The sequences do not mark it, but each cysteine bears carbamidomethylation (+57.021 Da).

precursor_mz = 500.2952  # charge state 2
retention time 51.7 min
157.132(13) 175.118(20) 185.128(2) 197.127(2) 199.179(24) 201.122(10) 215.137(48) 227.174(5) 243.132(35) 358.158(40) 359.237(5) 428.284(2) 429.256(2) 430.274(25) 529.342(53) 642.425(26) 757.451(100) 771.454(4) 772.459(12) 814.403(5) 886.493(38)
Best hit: IEDIVAALR 99%
Modifications: none | Monoisotopic mass: 998.5760 Da | Precursor mass error: -0.2 ppm | Intensity explained: 86% | Cleavages seen: 7 of 8 | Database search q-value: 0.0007 | Measured neutral mass: 998.576 Da | Residues the ladder does not order: A7-L8
Annotated peaks:
157.132(13)[int. AL-CO] 175.118(20)[y1] 185.128(2)[int. AL] 197.127(2)[?] 199.179(24)[?] 201.122(10)[?] 215.137(48)[a2] 227.174(5)[?] 243.132(35)[b2] 358.158(40)[b3] 359.237(5)[y3] 428.284(2)[?] 429.256(2)[?] 430.274(25)[y4] 529.342(53)[y5] 642.425(26)[y6] 757.451(100)[y7] 771.454(4)[?] 772.459(12)[?] 814.403(5)[?] 886.493(38)[y8]

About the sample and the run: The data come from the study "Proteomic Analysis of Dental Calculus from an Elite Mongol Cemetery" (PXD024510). Experimental condition: organism: Homo sapiens; material: dental calculus (archaeological); extract: SP3 protein extraction, trypsin digest. Protease for the digest: trypsin. Analysis was carried out on Q Exactive.